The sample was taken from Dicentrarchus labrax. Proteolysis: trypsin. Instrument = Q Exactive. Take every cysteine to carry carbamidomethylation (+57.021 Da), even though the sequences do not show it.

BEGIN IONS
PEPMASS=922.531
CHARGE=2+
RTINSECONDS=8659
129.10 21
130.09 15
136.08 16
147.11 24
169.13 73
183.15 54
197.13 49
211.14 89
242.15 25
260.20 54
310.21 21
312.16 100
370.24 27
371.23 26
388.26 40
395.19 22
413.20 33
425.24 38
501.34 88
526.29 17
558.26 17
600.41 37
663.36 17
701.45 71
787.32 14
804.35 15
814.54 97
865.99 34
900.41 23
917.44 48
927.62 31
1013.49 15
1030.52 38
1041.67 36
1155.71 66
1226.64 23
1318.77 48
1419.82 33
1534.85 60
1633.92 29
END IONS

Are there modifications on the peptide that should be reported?
No, none.

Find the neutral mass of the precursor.
Using (m/z − 1.00728) × 2, the mass is 1843.047 Da.

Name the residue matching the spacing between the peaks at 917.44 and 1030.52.
It works out to 113.08, which fits leucine or isoleucine (L/I) (residue mass 113.08).

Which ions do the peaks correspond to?
m/z 129.10: y1-H2O
m/z 130.09: y1-NH3
m/z 136.08: Imm-Y
m/z 147.11: y1
m/z 169.13: int. PV-CO
m/z 183.15: a2
m/z 197.13: int. PV
m/z 211.14: b2
m/z 242.15: int. LQ
m/z 260.20: y2
m/z 310.21: b3
m/z 312.16: int. PVD
m/z 370.24: y3-H2O
m/z 371.23: y3-NH3
m/z 388.26: y3
m/z 413.20: int. PVDT
m/z 425.24: b4
m/z 501.34: y4
m/z 526.29: b5
m/z 600.41: y5
m/z 701.45: y6
m/z 814.54: y7
m/z 865.99: y15++
m/z 900.41: b8-NH3
m/z 917.44: b8
m/z 927.62: y8
m/z 1013.49: b9-NH3
m/z 1030.52: b9
m/z 1041.67: y9
m/z 1155.71: y10
m/z 1226.64: b11-H2O
m/z 1318.77: y11
m/z 1419.82: y12
m/z 1534.85: y13
m/z 1633.92: y14

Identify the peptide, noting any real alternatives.
  IPVDTYNNILTVLQLK (prob. 99%)

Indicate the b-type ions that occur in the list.
b2, b3, b4, b5, b8 and b9.